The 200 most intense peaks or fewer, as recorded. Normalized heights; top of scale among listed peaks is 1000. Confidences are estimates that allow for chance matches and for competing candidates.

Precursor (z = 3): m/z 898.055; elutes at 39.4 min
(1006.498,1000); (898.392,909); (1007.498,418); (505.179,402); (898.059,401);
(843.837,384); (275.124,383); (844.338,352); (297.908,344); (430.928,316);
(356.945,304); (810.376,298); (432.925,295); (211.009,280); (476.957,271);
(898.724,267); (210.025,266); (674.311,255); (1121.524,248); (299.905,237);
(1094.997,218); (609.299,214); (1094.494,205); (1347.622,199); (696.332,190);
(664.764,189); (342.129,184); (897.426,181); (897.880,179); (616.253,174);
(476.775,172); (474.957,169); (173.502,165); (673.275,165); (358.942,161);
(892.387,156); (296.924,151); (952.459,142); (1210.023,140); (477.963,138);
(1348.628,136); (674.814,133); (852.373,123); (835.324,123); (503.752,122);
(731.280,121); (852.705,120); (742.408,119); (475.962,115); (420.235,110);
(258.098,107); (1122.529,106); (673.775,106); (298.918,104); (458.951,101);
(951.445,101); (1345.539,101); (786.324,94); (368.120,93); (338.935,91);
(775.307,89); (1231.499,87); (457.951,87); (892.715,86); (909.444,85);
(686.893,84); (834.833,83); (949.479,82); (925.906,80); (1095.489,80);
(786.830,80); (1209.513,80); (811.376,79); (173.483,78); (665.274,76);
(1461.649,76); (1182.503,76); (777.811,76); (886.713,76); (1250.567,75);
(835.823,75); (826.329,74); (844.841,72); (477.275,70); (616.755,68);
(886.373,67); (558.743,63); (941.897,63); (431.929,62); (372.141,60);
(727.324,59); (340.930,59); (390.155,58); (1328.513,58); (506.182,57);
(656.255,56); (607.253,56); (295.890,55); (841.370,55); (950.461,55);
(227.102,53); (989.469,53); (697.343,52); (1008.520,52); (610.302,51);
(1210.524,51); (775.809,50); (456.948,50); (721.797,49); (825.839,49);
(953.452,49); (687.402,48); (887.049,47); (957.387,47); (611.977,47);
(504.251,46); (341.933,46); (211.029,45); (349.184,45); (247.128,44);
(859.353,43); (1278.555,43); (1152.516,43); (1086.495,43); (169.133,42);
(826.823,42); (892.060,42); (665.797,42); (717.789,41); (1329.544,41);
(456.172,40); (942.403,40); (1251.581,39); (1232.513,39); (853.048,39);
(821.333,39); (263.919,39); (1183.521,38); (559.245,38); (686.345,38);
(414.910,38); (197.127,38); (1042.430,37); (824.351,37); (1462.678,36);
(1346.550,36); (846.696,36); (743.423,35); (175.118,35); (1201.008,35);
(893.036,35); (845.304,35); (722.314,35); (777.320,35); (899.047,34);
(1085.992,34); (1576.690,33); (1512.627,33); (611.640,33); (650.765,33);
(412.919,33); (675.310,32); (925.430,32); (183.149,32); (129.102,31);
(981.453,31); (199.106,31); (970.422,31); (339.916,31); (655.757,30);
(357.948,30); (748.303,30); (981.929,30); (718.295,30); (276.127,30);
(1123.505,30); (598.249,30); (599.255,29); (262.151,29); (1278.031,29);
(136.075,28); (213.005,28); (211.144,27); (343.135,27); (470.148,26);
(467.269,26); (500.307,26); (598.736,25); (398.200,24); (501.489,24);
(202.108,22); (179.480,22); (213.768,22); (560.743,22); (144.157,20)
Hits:
  HHDDPEKEQDNPEDPVNSPYSSR, firm
Modifications: none
Cleavages seen: 18 of 22
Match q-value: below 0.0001
From protein: Glucose-6-phosphate exchanger SLC37A2 (Slc37a2, Q9WU81)
Protein positions: 243-265
Observed mass: 2691.143 Da
Fragment assignments:
* 136.075 = imm. Y
* 169.133 = PV-CO internal
* 175.118 = y1
* 197.127 = PV internal
* 199.106 = PE-CO internal
* 227.102 = PE internal
* 247.128 = a2
* 262.151 = y2
* 275.124 = b2
* 276.127 = b2 13C
* 342.129 = DPE internal
* 343.135 = DPE internal 13C
* 349.184 = y3
* 368.120 = HDD internal
* 372.141 = b3-H2O
* 390.155 = b3
* 456.172 = DNPE internal
* 503.752 = y9 2+
* 504.251 = y9 2+ 13C
* 505.179 = b4
* 506.182 = b4 13C
* 558.743 = b9 2+
* 559.245 = b9 2+ 13C
* 607.253 = b10-H2O 2+
* 609.299 = y5
* 610.302 = y5 13C
* 616.253 = b10 2+
* 616.755 = b10 2+ 13C
* 664.764 = b11-NH3 2+
* 665.797 = y12-NH3 2+
* 673.275 = b11 2+
* 673.775 = b11 2+ 13C
* 674.311 = y12 2+
* 674.814 = y12 2+ 13C
* 675.310 = y12 2+ 13C2
* 696.332 = y6
* 721.797 = b12 2+
* 727.324 = PEKEQD internal
* 731.280 = b6
* 777.320 = b13-H2O 2+
* 777.811 = b13-NH3 2+
* 786.324 = b13 2+
* 786.830 = b13 2+ 13C
* 810.376 = y7
* 811.376 = y7 13C
* 834.833 = b14-H2O 2+
* 835.324 = b14-NH3 2+
* 835.823 = b14-NH3 2+ 13C
* 843.837 = b14 2+
* 844.338 = b14 2+ 13C
* 844.841 = b14 2+ 13C2
* 852.373 = y22 3+
* 852.705 = y22 3+ 13C
* 892.060 = precursor-H2O 3+
* 892.387 = precursor-NH3 3+
* 892.715 = precursor-NH3 3+ 13C
* 898.059 = precursor 3+
* 898.392 = precursor 3+ 13C
* 898.724 = precursor 3+ 13C2
* 909.444 = y8
* 941.897 = b16 2+
* 942.403 = b16 2+ 13C
* 981.453 = y17 2+
* 989.469 = y9-NH3
* 1006.498 = y9
* 1007.498 = y9 13C
* 1042.430 = b18 2+
* 1094.494 = y19 2+
* 1094.997 = y19 2+ 13C
* 1121.524 = y10
* 1122.529 = y10 13C
* 1201.008 = y21-NH3 2+
* 1209.513 = y21 2+
* 1210.023 = y21 2+ 13C
* 1210.524 = y21 2+ 13C2
* 1231.499 = b10
* 1250.567 = y11
* 1251.581 = y11 13C
* 1328.513 = b11-NH3
* 1345.539 = b11
* 1346.550 = b11 13C
* 1347.622 = y12
* 1348.628 = y12 13C
* 1576.690 = y14

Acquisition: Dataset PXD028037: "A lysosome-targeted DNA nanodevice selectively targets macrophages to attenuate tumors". Source species: Mus musculus. The study asks why tumor-associated macrophages cross-present antigens poorly, linking this to hyperactive lysosomal cysteine protease activity, and tests a lysosome-targeted DNA nanodevice (E64-DNA) that inhibits these proteases in mouse tumor models. Proteomics compared whole-cell lysates of M1 and M2 bone marrow-derived macrophages and sorted M1-like and M2-like tumor-associated macrophages. Cells lysed in 4% sodium deoxycholate, reduced with DTT, alkylated with iodoacetamide, trypsin digested overnight, SDC removed by TFA precipitation, desalted on Oasis HLB µElution plate; LC-MS/MS on Orbitrap Fusion Lumos. The digesting enzyme was trypsin. Instrument used: Orbitrap Fusion Lumos. Fragmentation used: HCD.